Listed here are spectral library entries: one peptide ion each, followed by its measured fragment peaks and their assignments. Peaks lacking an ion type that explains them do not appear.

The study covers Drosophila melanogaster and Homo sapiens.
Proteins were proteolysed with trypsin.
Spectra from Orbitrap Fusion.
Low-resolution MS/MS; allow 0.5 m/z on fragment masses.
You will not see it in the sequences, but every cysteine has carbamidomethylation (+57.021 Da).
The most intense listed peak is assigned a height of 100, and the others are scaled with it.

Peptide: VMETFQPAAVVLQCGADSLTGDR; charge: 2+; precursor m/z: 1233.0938
[120.09, 24] "F immonium"
[175.16, 32] "y1"
[203.13, 45] "a2"
[231.14, 90] "b2"
[330.06, 24] "y3-NH3"
[342.11, 20] "b3-H2O"
[347.12, 46] "y3"
[360.11, 63] "b3"
[443.10, 45] "b4-H2O"
[448.17, 53] "y4"
[461.14, 83] "b4"
[462.12, 25] "b4 isotope"
[561.23, 22] "y5"
[580.18, 37] "a5"
[590.18, 49] "b5-H2O or y11 2+"
[608.18, 68] "b5"
[648.21, 100] "y6"
[708.26, 18] "a6"
[718.20, 47] "b6-H2O"
[736.23, 80] "b6"
[737.13, 24] "b6 isotope"
[763.25, 29] "y7"
[865.45, 62] "y17 2+"
[891.30, 65] "y9"
[975.34, 28] "b9"
[1051.32, 95] "y10"
[1052.30, 35] "y10 isotope"
[1074.44, 32] "b10"
[1162.42, 23] "y11-NH3"
[1179.33, 54] "y11"
[1180.41, 22] "y11 isotope"
[1292.48, 41] "y12"
[1391.53, 25] "y13"
[1729.70, 55] "y17"
[1730.71, 24] "y17 isotope"
Confidence in the match: firm

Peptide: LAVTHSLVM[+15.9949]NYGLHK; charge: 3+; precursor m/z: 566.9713
[110.22, 35] "H immonium"
[129.15, 82] "y1-H2O"
[136.12, 72] "Y immonium"
[147.17, 72] "y1"
[157.16, 100] "a2"
[185.14, 97] "b2"
[266.21, 28] "b3-H2O or y2-H2O"
[284.23, 58] "y2 or b3"
[397.28, 22] "y3"
[454.27, 65] "y4"
[609.28, 32] "b6"
[617.33, 42] "y5"
[657.97, 50] "y11 2+"
[704.31, 26] "b7-H2O"
[708.48, 55] "y12 2+ or b13 2+"
[714.37, 22] "y6-NH3"
[722.31, 45] "b7"
[731.30, 42] "y6"
[732.33, 26] "y6 isotope"
[758.35, 67] "y13 2+"
[793.45, 96] "y14 2+"
[821.35, 23] "b8"
[878.32, 36] "y7"
[879.26, 20] "y7 isotope"
Confidence in the match: firm

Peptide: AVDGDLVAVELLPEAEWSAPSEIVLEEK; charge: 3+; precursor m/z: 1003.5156
[143.03, 10] "a2"
[159.05, 50] "W immonium"
[276.05, 9] "y2"
[387.08, 10] "y3-H2O"
[405.16, 9] "y3"
[458.08, 8] "b5"
[518.20, 23] "y4"
[522.28, 25] "y9 2+"
[553.08, 8] "b6-H2O"
[571.20, 24] "b6"
[617.19, 14] "y5"
[652.10, 7] "b7-H2O"
[670.19, 26] "b7"
[671.13, 8] "b7 isotope"
[741.22, 23] "b8"
[742.18, 10] "b8 isotope"
[840.30, 20] "b9"
[898.44, 12] "y16-H2O 2+"
[907.47, 33] "y16 2+"
[964.14, 9] "y17 2+"
[969.31, 16] "b10"
[970.30, 10] "b10 isotope"
[983.32, 12] "b19 2+"
[1043.33, 100] "y9"
[1044.36, 47] "y9 isotope"
[1082.39, 22] "b11"
[1083.38, 9] "b11 isotope"
[1096.41, 11] "y10-H2O"
[1114.41, 31] "y10"
[1115.39, 20] "y10 isotope"
[1195.45, 10] "b12"
[1201.45, 30] "y11"
[1202.43, 18] "y11 isotope"
Confidence in the match: firm

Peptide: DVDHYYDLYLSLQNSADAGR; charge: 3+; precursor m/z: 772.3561
[136.05, 100] "Y immonium"
[175.11, 9] "y1"
[232.11, 10] "y2"
[303.15, 47] "y3"
[418.15, 17] "y4"
[467.09, 13] "b4"
[489.19, 27] "y5"
[511.20, 7] "b8 2+"
[576.24, 39] "y6"
[577.27, 8] "y6 isotope"
[593.22, 7] "b9 2+"
[630.14, 17] "b5"
[649.25, 7] "b10 2+"
[673.22, 19] "y7-NH3"
[683.76, 8] "b11-H2O 2+"
[690.24, 86] "y7"
[691.20, 22] "y7 isotope"
[793.19, 14] "b6"
[800.29, 15] "y8-H2O"
[801.25, 32] "y8-NH3"
[802.31, 12] "y8-NH3 isotope"
[818.30, 78] "y8"
[819.28, 18] "y8 isotope"
[908.26, 43] "b7"
[909.32, 17] "b7 isotope"
[931.33, 26] "y9"
[932.37, 10] "y9 isotope"
[993.32, 11] "y17 2+ or a8"
[1018.37, 52] "y10"
[1019.39, 18] "y10 isotope"
[1021.28, 97] "b8"
[1022.32, 38] "b8 isotope"
[1131.47, 12] "y11"
[1132.48, 9] "y11 isotope"
[1184.37, 53] "b9"
[1185.39, 23] "b9 isotope"
Confidence in the match: firm